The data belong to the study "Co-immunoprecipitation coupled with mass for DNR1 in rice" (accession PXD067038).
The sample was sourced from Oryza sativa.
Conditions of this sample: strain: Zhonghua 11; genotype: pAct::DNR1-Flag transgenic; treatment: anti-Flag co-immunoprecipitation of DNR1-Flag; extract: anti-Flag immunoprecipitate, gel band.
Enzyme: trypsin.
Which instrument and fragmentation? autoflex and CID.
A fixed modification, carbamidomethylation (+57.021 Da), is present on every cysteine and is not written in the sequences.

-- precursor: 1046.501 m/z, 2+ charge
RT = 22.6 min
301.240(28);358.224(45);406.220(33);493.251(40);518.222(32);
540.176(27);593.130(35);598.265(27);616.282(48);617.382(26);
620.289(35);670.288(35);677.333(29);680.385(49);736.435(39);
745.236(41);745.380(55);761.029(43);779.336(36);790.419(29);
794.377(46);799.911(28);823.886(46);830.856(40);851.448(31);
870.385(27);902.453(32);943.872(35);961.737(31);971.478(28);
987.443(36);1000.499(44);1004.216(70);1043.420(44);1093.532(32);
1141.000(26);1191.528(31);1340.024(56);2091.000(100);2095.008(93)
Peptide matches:
* DVMSLAQGVVYWQPPEAAM [very low]
Measured neutral mass: 2090.987 Da
What each peak is: y5 at 518.222, y10 at 1191.528, b10 at 1000.499